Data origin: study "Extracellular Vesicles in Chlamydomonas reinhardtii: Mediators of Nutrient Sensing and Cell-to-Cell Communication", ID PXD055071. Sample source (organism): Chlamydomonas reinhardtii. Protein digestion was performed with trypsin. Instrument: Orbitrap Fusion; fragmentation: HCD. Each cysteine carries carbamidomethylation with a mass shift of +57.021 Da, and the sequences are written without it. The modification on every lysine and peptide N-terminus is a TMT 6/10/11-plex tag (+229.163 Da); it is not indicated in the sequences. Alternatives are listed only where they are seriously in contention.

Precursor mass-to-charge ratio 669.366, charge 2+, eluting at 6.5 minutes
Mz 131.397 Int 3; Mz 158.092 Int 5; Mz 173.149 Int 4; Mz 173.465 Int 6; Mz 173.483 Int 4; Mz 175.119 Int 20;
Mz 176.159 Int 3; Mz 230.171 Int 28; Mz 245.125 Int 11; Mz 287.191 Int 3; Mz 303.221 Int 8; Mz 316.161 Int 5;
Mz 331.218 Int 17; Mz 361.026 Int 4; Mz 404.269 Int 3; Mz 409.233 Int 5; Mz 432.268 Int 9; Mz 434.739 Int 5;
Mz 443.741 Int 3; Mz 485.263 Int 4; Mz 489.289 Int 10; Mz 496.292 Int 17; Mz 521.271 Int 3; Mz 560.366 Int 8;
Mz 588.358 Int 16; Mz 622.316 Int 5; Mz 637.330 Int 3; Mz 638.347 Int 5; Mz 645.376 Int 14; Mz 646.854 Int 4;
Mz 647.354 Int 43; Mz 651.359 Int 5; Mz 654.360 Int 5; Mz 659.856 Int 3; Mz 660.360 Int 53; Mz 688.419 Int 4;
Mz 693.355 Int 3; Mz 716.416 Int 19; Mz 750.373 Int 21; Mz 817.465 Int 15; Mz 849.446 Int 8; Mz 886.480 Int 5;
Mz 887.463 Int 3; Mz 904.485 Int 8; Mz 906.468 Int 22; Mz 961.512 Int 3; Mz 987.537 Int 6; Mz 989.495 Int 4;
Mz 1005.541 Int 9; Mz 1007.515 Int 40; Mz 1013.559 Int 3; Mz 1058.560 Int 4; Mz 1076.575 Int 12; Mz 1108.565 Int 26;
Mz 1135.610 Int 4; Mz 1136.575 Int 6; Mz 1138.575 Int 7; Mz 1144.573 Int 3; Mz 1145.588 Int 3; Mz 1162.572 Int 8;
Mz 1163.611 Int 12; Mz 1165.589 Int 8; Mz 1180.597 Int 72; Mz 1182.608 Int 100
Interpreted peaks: y1 (175.119); y5 (521.271); y6 (622.316); y7 (693.355); y8 (750.373); y9 (849.446); y10 (906.468); y11 (1007.515); b1 (331.218); b2 (432.268); b3 (489.289); b4 (588.358); b5 (645.376); b6 (716.416); b7 (817.465); b8 (904.485); b9 (1005.541); b10 (1076.575); b11 (1163.611); y1-17 (158.092); y2-17 (245.125); y3-17 (316.161); y11-18 (989.495); b8-18 (886.480); b9-18 (987.537); b10-18 (1058.560); b11-18 (1145.588); a1 (303.221); a2 (404.269); a4 (560.366); a6 (688.419); parent-18^2 (660.360); intact tag (230.171)
Interpretation: TTGVGATSTASR
Confidence: 99%
Elemental formula: C51[13C]4H97N16[15N]O21; Calculated mass: 1336.7149 Da; Bonds covered: 11 of 11; Precursor neutral mass: 1336.717 Da